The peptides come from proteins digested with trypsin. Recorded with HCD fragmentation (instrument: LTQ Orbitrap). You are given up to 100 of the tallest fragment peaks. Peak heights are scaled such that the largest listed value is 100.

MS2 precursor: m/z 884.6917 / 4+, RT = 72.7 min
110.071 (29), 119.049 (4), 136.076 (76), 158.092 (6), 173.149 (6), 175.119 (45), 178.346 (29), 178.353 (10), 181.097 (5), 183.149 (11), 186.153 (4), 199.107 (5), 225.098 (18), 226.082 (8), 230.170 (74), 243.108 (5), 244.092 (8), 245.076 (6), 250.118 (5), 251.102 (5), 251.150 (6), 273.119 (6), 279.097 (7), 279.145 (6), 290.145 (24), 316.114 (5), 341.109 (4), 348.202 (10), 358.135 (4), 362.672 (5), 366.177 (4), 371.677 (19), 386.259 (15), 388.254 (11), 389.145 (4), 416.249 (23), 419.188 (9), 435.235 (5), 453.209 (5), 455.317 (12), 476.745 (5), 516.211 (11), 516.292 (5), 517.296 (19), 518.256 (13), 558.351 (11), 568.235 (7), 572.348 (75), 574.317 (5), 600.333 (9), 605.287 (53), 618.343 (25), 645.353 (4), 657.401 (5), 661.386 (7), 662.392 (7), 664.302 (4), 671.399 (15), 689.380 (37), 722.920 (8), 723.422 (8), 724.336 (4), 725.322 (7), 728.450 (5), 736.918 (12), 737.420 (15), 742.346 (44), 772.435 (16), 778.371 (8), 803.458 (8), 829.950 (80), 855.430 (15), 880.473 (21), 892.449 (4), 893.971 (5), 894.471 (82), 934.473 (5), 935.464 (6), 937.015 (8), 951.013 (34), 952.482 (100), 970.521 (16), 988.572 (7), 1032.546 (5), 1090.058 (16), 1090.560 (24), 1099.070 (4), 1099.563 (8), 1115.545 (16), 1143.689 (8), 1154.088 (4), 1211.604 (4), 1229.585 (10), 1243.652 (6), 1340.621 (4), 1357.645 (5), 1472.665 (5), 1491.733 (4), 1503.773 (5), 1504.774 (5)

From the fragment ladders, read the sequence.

Precursor m/z 884.6917 at 4+ works out to 3534.738 Da neutral mass.

y ions, from the C-terminus, starting at water plus a proton (19.018):
y1 175.119: +156.101 = R
y2 290.145: +115.026 = D
y3 419.188: +129.043 = E
y4 518.256: +99.068 = V
y5 605.287: +87.031 = S
y6 742.346: +137.059 = H
y7 855.430: +113.084 = L/I
y8 952.482: +97.052 = P
y9 1115.545: +163.063 = Y
y10 1229.585: +114.040 = N
y11 1357.645: +128.060 = Q
y12 1472.665: +115.020 = D
From: last y ion; to: whole peptide (MH+); difference: 2063.08 = an open gap

Start at 1.007 (a proton) and follow the b series from the N-terminus:
b1 416.249: +415.242 = W with the terminal +229.16
b2 517.296: +101.047 = T
b3 618.343: +101.047 = T
b4 689.380: +71.037 = A
b6 1143.689: +454.309 = possibly K(+229.16) + P (order not shown)

Given the precursor mass, the b ion at 1143.689 and the y ion at 1472.665 break bonds that are 920.40 apart: an open gap

Putting the steps together: [+229.1629]-WTTA[454.309 Da][920.40 Da]DQNYPLHSVEDR. This is not a full sequence. L is written for L/I.

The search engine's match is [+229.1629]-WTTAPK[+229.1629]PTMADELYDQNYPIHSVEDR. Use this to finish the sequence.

- PK[+229.1629]: calculated 454.311, observed 454.309
- PTMADELY: calculated 920.395, observed 920.40
Peptide mass: 3534.750 Da (calculated).

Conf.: 99%
Peak labels: y1 = 175.119 | y2 = 290.145 | y3 = 419.188 | y4 = 518.256 | y5 = 605.287 | y6 = 742.346 | y6^2 = 371.677 | y7 = 855.430 | y8 = 952.482 | y8^2 = 476.745 | y9 = 1115.545 | y10 = 1229.585 | y11 = 1357.645 | y12 = 1472.665 | b1 = 416.249 | b2 = 517.296 | b3 = 618.343 | b4 = 689.380 | b6 = 1143.689 | b6^2 = 572.348 | b8^2 = 671.399 | b9^2 = 736.918 | b10^2 = 772.435 | b11^2 = 829.950 | b12^2 = 894.471 | b13^2 = 951.013 | b14^2 = 1032.546 | b15^2 = 1090.058 | b16^2 = 1154.088 | y1-17 = 158.092 | y2-17 = 273.119 | y6-18 = 724.336 | y6-17 = 725.322 | y6-18^2 = 362.672 | y8-18 = 934.473 | y8-17 = 935.464 | y11-17 = 1340.621 | b3-18 = 600.333 | b8-18^2 = 662.392 | a1 = 388.254 | a4 = 661.386 | PT-18 internal = 181.097 | PT internal = 199.107 | HS internal = 225.098 | QN internal = 243.108 | DQ internal = 244.092 | DE internal = 245.076 | YD-28 internal = 251.102 | IH internal = 251.150 | YD internal = 279.097 | ADE internal = 316.114 | PIH internal = 348.202 | DQN internal = 358.135 | PIHS internal = 435.235 | HSVE internal = 453.209 | PK[+229.1629] internal = 455.317 | PTMAD internal = 516.211 | immonium H = 110.071 | immonium Y = 136.076 | cleaved tag = 230.170 | b9^2 13C = 737.420 | b15^2 13C = 1090.560